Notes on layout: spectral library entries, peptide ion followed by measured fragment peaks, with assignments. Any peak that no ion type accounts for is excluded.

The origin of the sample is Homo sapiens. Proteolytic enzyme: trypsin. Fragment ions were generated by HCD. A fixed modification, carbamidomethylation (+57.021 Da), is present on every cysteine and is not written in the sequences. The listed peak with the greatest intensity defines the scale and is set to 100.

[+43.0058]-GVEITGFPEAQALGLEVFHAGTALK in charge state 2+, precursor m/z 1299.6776
mass 120.081; abundance 2; ion imm F
mass 129.102; abundance 3; ion y1-H2O
mass 147.112; abundance 3; ion y1
mass 200.102; abundance 25; ion b2
mass 215.139; abundance 3; ion int IT
mass 227.102; abundance 8; ion int PE
mass 298.138; abundance 10; ion int PEA
mass 301.150; abundance 3; ion a3
mass 329.144; abundance 100; ion b3
mass 414.231; abundance 8; ion a4
mass 426.196; abundance 13; ion int PEAQ
mass 442.228; abundance 59; ion b4
mass 489.300; abundance 10; ion y5
mass 497.233; abundance 9; ion int PEAQA
mass 525.263; abundance 22; ion b5-H2O
mass 543.275; abundance 16; ion b5
mass 560.333; abundance 15; ion y6
mass 582.285; abundance 82; ion b6-H2O
mass 600.296; abundance 9; ion b6
mass 610.316; abundance 7; ion int PEAQAL
mass 697.394; abundance 24; ion y7
mass 747.366; abundance 7; ion b7
mass 844.462; abundance 19; ion y8
mass 917.980; abundance 3; ion y18-NH3²⁺
mass 926.496; abundance 39; ion y18²⁺
mass 1000.026; abundance 8; ion y19²⁺
mass 1028.550; abundance 3; ion y20²⁺
mass 1072.569; abundance 14; ion y10
mass 1079.076; abundance 4; ion y21²⁺
mass 1185.667; abundance 3; ion y11
mass 1242.675; abundance 40; ion y12
mass 1355.761; abundance 21; ion y13
mass 1426.810; abundance 16; ion y14
mass 1554.860; abundance 7; ion y15
mass 1833.963; abundance 8; ion y18-H2O
mass 1851.988; abundance 77; ion y18
mass 2056.081; abundance 9; ion y20
mass 2157.144; abundance 6; ion y21
Confidence in the match: 99%

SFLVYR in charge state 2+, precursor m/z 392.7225
mass 120.081; abundance 19; ion imm F
mass 136.076; abundance 6; ion imm Y
mass 158.093; abundance 3; ion y1-NH3
mass 175.120; abundance 16; ion y1
mass 185.165; abundance 5; ion int LV-CO
mass 207.114; abundance 100; ion a2
mass 213.160; abundance 3; ion int LV
mass 233.166; abundance 3; ion int FL-CO
mass 235.108; abundance 19; ion b2
mass 235.143; abundance 2; ion int VY-CO
mass 261.161; abundance 1; ion int FL
mass 263.140; abundance 1; ion int VY
mass 321.157; abundance 15; ion y2-NH3
mass 338.183; abundance 16; ion y2
mass 348.193; abundance 2; ion b3
mass 420.226; abundance 2; ion y3-NH3
mass 437.252; abundance 39; ion y3
mass 533.310; abundance 3; ion y4-NH3
mass 550.337; abundance 96; ion y4
mass 697.406; abundance 3; ion y5
Confidence in the match: 99%

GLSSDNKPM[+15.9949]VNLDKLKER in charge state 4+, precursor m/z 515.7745
mass 143.118; abundance 100; ion a2
mass 147.077; abundance 7; ion int SS-CO
mass 157.061; abundance 3; ion int SS-H2O
mass 171.113; abundance 24; ion b2
mass 175.071; abundance 8; ion int SS
mass 175.119; abundance 14; ion y1
mass 243.145; abundance 5; ion int NK
mass 245.095; abundance 6; ion int PM[+15.9949]
mass 258.145; abundance 5; ion b3
mass 304.160; abundance 5; ion y2
mass 328.706; abundance 5; ion y5-NH3²⁺
mass 337.221; abundance 22; ion y5²⁺
mass 394.735; abundance 2; ion y6²⁺
mass 404.139; abundance 2; ion int SSDN
mass 432.255; abundance 21; ion y3
mass 453.586; abundance 2; ion y11³⁺
mass 458.206; abundance 2; ion int PM[+15.9949]VN
mass 508.300; abundance 6; ion y8²⁺
mass 511.275; abundance 3; ion p-H2O⁴⁺
mass 534.300; abundance 15; ion y13³⁺
mass 545.340; abundance 27; ion y4
mass 557.832; abundance 3; ion y9²⁺
mass 572.641; abundance 12; ion y14³⁺
mass 601.651; abundance 19; ion y15³⁺
mass 630.662; abundance 39; ion y16³⁺
mass 647.878; abundance 41; ion y11-CH4SO²⁺
mass 671.363; abundance 6; ion y11-NH3²⁺
mass 673.438; abundance 18; ion y5
mass 679.875; abundance 42; ion y11²⁺
mass 686.320; abundance 3; ion int PM[+15.9949]VNLD
mass 743.922; abundance 3; ion y12²⁺
mass 788.458; abundance 14; ion y6
mass 826.456; abundance 2; ion y14-CH4SO²⁺
mass 858.450; abundance 2; ion y14²⁺
mass 901.539; abundance 7; ion y7
mass 1015.586; abundance 7; ion y8
mass 1114.657; abundance 6; ion y9
Confidence in the match: 99%